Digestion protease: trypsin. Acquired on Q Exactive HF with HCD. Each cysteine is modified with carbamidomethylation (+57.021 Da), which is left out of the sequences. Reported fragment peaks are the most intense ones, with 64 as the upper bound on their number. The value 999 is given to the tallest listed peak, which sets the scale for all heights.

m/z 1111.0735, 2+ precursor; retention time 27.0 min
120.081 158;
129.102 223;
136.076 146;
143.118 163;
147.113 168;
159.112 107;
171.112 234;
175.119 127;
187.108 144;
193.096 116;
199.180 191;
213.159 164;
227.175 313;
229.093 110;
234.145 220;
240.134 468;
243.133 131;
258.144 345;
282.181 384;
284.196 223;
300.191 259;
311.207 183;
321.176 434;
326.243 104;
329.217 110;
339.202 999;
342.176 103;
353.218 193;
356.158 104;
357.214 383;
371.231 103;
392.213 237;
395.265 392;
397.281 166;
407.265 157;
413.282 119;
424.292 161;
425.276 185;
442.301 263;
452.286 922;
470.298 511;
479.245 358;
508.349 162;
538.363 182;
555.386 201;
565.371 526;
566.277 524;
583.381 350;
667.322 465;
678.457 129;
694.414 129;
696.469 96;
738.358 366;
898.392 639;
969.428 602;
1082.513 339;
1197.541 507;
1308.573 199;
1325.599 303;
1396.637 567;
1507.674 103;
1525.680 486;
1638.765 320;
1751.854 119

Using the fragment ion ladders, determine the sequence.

Precursor m/z 1111.0735, charge 2+, neutral mass 2220.132 Da.

y series, C-terminal end first, starting from the mass of water plus a proton (19.018):
y1 147.113: +128.095 = K
y2 234.145: +87.032 = S
y3 321.176: +87.031 = S
y4 392.213: +71.037 = A
y5 479.245: +87.032 = S
y6 566.277: +87.032 = S
y7 667.322: +101.045 = T
y8 738.358: +71.036 = A
y9 898.392: +160.034 = C(+57.02)
y10 969.428: +71.036 = A
y11 1082.513: +113.085 = L/I
y12 1197.541: +115.028 = D
y13 1325.599: +128.058 = Q
y14 1396.637: +71.038 = A
y15 1525.680: +129.043 = E
y16 1638.765: +113.085 = L/I
y17 1751.854: +113.089 = L/I
Between the last y ion and the whole peptide (MH+): 469.29 = a gap that this step does not resolve

We read the b series from the N-terminus, starting from a proton (1.007):
b2 171.112: +170.105 = a gap that fits A + V, or G + L/I (order open)
b3 258.144: +87.032 = S
b4 357.214: +99.070 = V
b5 470.298: +113.084 = L/I
b6 583.381: +113.083 = L/I
b7 696.469: +113.088 = L/I

That gives [170.105 Da]SVLLLEAQDLACATSSASSK; these steps do not settle the rest. L stands for leucine or isoleucine, which have the same mass.

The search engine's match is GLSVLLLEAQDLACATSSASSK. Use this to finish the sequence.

170.105 Da is GL, whose residues add up to 170.106.
Total: 2220.131 Da calculated, 2220.132 Da from the precursor.

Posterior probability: 99%
Marked peaks: 129.102 is y1-H2O, 143.118 is a2, 147.113 is y1, 159.112 is int(SV-CO), 171.112 is b2, 187.108 is int(SV), 199.180 is int(LL-CO), 213.159 is int(VL), 227.175 is int(LL), 234.145 is y2, 240.134 is b3-H2O, 243.133 is int(LE), 258.144 is b3, 282.181 is int(LSV-H2O), 300.191 is int(LSV), 321.176 is y3, 326.243 is int(VLL), 329.217 is a4, 339.202 is b4-H2O, 357.214 is b4, 392.213 is y4, 442.301 is a5, 452.286 is b5-H2O, 470.298 is b5, 479.245 is y5, 555.386 is a6, 565.371 is b6-H2O, 566.277 is y6, 583.381 is b6, 667.322 is y7, 678.457 is b7-H2O, 696.469 is b7, 738.358 is y8, 898.392 is y9, 969.428 is y10, 1082.513 is y11, 1197.541 is y12, 1308.573 is y13-NH3, 1325.599 is y13, 1396.637 is y14, 1507.674 is y15-H2O, 1525.680 is y15, 1638.765 is y16, 1751.854 is y17